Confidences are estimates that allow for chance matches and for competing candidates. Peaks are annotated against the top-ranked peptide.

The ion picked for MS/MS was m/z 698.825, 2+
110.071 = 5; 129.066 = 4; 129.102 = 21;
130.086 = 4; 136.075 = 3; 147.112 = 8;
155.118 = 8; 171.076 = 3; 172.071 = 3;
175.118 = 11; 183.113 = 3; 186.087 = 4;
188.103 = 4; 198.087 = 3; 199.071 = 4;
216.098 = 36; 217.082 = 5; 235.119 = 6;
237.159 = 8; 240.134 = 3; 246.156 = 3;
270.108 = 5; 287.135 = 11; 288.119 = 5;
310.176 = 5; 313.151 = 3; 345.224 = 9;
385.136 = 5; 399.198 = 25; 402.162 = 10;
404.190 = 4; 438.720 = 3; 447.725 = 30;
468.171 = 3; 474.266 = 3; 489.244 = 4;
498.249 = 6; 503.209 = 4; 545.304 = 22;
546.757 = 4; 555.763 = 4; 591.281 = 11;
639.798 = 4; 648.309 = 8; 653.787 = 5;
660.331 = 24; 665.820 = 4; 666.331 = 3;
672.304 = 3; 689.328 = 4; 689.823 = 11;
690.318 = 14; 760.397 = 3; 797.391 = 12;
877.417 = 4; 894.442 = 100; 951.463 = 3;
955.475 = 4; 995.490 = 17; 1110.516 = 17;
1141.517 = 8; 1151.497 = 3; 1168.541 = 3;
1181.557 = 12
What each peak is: 175.118 [y1 +R], 246.156 [y2 +A], 345.224 [y3 +V], 474.266 [y4 +E], 545.304 [y5 +A], 660.331 [y6 +D], 797.391 [y7 +H], 399.198 [y7++], 894.442 [y8 +P], 447.725 [y8++], 995.490 [y9 +T], 498.249 [y9++], 1110.516 [y10 +D], 555.763 [y10++], 1181.557 [y11 +A], 591.281 [y11++], 216.098 [b2 +TN], 287.135 [b3 +A], 402.162 [b4 +D], 503.209 [b5 +T], 1151.497 [b11], 877.417 [y8-NH3], 438.720 [y8-H2O++], 489.244 [y9-H2O++], 546.757 [y10-H2O++], 198.087 [b2-H2O], 199.071 [b2-NH3], 270.108 [b3-NH3], 385.136 [b4-NH3], 188.103 [a2], 689.823 [p-H2O++], 690.318 [p-NH3++], 186.087 [internal-NA], 217.082 [internal-DT], 235.119 [internal-PH], 288.119 [internal-ADT], 110.071 [imm. H]
Best hit: TNADTPHDAEVAR (99%)
Mods: none | Chemical formula: C56H89N19O23 | Theoretical neutral mass: 1395.6379 Da | Matched intensity: 77% | Cleavages seen: 11 of 12 | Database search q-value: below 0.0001 | Neutral mass: 1395.635 Da | Stretches of unproven order: T1-N2

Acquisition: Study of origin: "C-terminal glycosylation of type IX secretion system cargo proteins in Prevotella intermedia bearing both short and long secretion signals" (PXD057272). Origin (species): Prevotella intermedia ATCC 25611 = DSM 20706. The enzyme used for digestion was trypsin. Note that the instrument was Orbitrap Fusion Lumos.